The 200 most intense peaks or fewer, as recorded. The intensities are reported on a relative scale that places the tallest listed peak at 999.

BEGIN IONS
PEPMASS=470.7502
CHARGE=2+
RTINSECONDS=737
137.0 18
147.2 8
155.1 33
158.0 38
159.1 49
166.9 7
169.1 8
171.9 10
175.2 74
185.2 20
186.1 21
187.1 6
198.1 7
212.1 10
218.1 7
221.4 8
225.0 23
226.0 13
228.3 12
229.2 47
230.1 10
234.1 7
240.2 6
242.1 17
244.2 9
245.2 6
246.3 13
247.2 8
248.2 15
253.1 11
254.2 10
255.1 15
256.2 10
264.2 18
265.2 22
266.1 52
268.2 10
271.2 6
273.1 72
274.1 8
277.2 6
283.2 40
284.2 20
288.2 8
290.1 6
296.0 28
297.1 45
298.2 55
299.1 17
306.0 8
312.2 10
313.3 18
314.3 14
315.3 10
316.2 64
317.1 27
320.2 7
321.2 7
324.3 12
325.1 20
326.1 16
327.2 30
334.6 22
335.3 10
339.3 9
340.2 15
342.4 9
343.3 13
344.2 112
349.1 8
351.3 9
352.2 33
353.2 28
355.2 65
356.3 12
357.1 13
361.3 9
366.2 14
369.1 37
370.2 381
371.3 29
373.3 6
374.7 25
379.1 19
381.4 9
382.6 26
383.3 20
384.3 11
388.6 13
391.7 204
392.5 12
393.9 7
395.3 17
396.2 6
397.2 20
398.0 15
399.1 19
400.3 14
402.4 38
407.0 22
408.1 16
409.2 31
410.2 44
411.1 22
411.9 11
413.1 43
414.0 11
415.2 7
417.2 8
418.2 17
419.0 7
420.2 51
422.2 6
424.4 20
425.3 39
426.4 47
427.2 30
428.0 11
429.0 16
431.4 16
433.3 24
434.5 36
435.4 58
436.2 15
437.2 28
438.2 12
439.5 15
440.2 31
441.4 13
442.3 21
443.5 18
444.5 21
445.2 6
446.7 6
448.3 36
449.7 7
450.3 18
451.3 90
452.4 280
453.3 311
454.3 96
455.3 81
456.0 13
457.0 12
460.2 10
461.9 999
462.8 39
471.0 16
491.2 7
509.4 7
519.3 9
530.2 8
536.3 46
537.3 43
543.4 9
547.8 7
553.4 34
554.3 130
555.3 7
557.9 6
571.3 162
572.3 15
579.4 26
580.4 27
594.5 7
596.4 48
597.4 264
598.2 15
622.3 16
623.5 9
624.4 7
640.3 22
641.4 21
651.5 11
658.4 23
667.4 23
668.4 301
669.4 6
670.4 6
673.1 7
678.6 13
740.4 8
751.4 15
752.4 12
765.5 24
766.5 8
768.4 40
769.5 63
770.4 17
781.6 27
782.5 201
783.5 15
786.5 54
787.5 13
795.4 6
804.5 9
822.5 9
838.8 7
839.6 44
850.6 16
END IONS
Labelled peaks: 155.1 -> y1, 283.2 -> y2, 370.2 -> y3, 597.4 -> y5, 668.4 -> y6, 782.5 -> y7, 391.7 -> y7 2+, 159.1 -> b2, 273.1 -> b3, 344.2 -> b4, 571.3 -> b6, 658.4 -> b7, 265.2 -> y2-H2O, 352.2 -> y3-H2O, 451.3 -> y4-H2O, 579.4 -> y5-H2O, 580.4 -> y5-NH3, 327.2 -> b4-NH3, 553.4 -> b6-H2O, 554.3 -> b6-NH3, 640.3 -> b7-H2O, 768.4 -> b8-H2O, 461.9 -> parent-H2O 2+, 371.3 -> y3 isotope, 555.3 -> b6-NH3 isotope, 572.3 -> b6 isotope, 598.2 -> y5 isotope, 669.4 -> y6 isotope, 783.5 -> y7 isotope
Best hit: TGNAQVSQK[Label:13C(6)15N(2)] (firm)
Molecular formula: C31[13C]6H65N11[15N]2O15 | Intensity explained: 47% | Bond coverage: 6 of 8 | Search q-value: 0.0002

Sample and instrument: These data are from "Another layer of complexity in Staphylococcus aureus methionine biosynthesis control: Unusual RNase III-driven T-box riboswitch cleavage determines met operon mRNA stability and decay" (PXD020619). Organism: Staphylococcus aureus subsp. aureus str. Newman. Protein cleavage by trypsin. Fragmentation method: CID. Fragment m/z values are accurate only to about 0.5.